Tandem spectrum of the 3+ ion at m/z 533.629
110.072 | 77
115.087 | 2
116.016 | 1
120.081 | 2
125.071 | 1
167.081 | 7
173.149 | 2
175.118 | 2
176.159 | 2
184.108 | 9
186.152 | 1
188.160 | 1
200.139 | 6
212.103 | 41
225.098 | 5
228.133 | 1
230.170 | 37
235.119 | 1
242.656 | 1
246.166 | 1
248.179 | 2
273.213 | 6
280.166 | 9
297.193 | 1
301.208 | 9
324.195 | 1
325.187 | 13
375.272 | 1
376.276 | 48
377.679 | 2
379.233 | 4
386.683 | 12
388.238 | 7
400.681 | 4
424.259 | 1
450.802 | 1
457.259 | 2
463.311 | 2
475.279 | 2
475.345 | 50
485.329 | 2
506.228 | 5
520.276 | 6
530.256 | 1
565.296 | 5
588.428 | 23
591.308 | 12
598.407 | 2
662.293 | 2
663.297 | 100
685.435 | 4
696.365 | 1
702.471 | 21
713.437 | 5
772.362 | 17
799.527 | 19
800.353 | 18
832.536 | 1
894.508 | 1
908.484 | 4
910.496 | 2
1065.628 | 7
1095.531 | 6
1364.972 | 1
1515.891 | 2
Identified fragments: y1 +K(tmt) (376.276); y2 +V (475.345); y3 +I (588.428); y4 +N (702.471); y5 +P (799.527); b1 +(tmt)-A (301.208); b2 +S (388.238); b4 +C(cam)D (663.297); b5 +H (800.353); b5++ (400.681); b7++ +PN (506.228); b3-H2O (530.256); a1 (273.213); a3 (520.276); a5 (772.362); int(PN-CO) (184.108); int(NI-CO) (200.139); int(PN) (212.103); int(NI) (228.133); int(HP) (235.119); int(PNI) (325.187); int(PNIV) (424.259); H immonium (110.072); intact tag (230.170)
Peptide call: (tmt)-ASC(cam)DHPNIVK(tmt)
Chance of being right: 99%
Molecular formula: C63[13C]8H117N17[15N]2O20S | Intensity explained: 81% | Protein: STE20-like serine/threonine-protein kinase (SLK, Q9H2G2) | Cleavage: one end was not made by the enzyme

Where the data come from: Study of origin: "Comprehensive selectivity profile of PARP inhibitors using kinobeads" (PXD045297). The sample was sourced from Homo sapiens. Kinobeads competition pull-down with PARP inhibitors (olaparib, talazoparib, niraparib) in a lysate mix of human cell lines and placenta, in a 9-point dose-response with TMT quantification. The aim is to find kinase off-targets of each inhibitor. Recorded for this sample: material: lysate mix of HEK293, K-562, HepG2 cells and placenta; method: kinobeads pull-down, TMT labelled. The protease here was trypsin.